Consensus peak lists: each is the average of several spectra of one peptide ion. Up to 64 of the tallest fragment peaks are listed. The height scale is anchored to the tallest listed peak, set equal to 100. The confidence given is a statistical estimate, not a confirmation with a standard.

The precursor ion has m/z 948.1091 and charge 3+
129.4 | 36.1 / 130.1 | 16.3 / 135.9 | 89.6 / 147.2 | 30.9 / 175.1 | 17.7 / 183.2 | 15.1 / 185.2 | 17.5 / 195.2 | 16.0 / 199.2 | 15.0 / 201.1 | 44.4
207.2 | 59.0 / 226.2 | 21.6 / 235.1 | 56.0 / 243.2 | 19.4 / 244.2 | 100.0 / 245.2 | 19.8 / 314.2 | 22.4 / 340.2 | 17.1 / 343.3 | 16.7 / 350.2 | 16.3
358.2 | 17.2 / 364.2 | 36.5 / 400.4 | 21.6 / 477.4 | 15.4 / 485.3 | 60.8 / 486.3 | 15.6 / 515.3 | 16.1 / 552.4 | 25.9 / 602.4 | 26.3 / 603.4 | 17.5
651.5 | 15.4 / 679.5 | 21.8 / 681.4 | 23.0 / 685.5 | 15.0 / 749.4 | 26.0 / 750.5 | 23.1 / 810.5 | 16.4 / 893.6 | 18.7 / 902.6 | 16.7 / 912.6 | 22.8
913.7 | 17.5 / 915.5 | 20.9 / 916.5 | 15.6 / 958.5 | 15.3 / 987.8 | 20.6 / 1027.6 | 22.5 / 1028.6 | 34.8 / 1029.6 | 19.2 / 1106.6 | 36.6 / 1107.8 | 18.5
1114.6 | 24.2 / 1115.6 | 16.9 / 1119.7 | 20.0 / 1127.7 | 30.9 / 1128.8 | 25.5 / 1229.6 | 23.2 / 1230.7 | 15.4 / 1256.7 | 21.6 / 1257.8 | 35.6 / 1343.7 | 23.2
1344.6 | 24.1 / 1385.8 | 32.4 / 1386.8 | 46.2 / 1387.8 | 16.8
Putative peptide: YAELVMAHLVEEIN(deam)DSDYFSDGVPK - 99%
Modified residues: deamidation on N14; Matched intensity: 53%; Bond coverage: 20 of 24; Order not shown by the fragments: Y1-A2, V5-H8
Peak identities: y1-NH3 (130.1); imm Y (135.9); y1 (147.2); a2 (207.2); y2-H2O (226.2); b2 (235.1); y2 (244.2); y3 (343.3); b3 (364.2); y4 (400.4); b4 (477.4); y5 (515.3); y6 (602.4); y7 (749.4); y8 (912.6); b8 (915.5); b8 iso1 (916.5); y9 (1027.6); b9 (1028.6); b9 iso1 (1029.6); y10 (1114.6); y10 iso1 (1115.6); b10 (1127.7); b10 iso1 (1128.8); y11 (1229.6); y11 iso1 (1230.7); b11 (1256.7); y12 (1344.6); b12 (1385.8)

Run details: The sample was prepared from Zea mays. Acquired with HCD fragmentation. MS2 resolution: low (0.5 m/z tolerance).